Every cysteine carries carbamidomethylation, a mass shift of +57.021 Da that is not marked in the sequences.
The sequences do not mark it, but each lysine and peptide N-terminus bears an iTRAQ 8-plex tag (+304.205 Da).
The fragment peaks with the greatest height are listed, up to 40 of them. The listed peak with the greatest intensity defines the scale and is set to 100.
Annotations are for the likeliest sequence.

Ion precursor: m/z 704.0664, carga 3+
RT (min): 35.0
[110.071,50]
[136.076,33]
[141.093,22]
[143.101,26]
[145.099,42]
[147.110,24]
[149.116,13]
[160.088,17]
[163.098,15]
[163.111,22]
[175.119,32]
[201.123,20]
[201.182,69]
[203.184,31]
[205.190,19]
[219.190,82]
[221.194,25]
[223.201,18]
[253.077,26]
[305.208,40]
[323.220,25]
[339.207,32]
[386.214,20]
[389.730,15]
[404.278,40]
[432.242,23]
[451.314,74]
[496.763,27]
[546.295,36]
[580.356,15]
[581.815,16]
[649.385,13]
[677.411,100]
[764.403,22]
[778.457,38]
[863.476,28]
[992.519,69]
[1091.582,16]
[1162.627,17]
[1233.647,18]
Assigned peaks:
451.314,y1 +K
580.356,y2 +E
677.411,y3 +P
339.207,y3^2+
778.457,y4 +T
389.730,y4^2+
404.278,b1 +V
649.385,b4 +SGT
764.403,b5 +N[Deamidated]
863.476,b6 +V
992.519,b7 +E
1091.582,b8 +V
1162.627,b9 +A
1233.647,b10 +A
305.208,tag ion
Putative peptide: VSGTN[Deamidated]VEVAAVTPEK (98%)
PTMs: deamidation on N5; Explained intensity: 42%; Cleavages seen: 12 of 14; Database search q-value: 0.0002; Taxon: Penaeus vannamei; Measured neutral mass: 2109.177 Da

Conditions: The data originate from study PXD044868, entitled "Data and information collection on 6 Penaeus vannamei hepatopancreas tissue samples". This sample is of Penaeus vannamei origin. The sample: material: hepatopancreas; treatment: white spot syndrome virus infection; time: 12 h post infection. The proteins had been digested by trypsin. Tandem mass spectra were obtained on Q Exactive HF.